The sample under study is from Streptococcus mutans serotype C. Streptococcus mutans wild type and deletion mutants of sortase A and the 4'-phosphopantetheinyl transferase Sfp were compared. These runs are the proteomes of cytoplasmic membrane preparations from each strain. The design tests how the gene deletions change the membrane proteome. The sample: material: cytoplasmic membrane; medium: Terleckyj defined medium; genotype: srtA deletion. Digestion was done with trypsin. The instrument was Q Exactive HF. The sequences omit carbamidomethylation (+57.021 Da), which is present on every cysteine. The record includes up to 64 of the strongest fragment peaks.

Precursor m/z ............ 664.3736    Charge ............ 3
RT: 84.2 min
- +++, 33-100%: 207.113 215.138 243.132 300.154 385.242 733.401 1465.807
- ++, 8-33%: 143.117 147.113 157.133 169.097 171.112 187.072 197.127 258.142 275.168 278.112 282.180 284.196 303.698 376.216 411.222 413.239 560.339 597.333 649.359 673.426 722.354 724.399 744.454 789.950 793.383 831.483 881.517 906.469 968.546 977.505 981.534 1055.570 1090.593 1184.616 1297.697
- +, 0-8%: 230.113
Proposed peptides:
* LEGIIPALESSHAIALTQK, high
Mods: none | Elemental formula: C89H151N23O28 | Calculated monoisotopic mass: 1990.1099 Da | Mass error: -5.5 ppm | Backbone bonds with an ion: 15 of 18 | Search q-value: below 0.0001
Identified fragments: GI-CO internal 143.117, y1 147.113, PA internal 169.097, GI internal 171.112, EG internal 187.072, a2 215.138, TQ internal 230.113, b2 243.132, y2-NH3 258.142, y2 275.168, IPA internal 282.180, GII internal 284.196, b3 300.154, y3 376.216, a4 385.242, PALE internal 411.222, b4 413.239, y5 560.339, y12^2 649.359, y6 673.426, y14-H2O^2 724.399, y14^2 733.401, y7 744.454, y15^2 789.950, y8 881.517, y9 968.546, y10 1055.570, y11 1184.616, y12 1297.697, y14 1465.807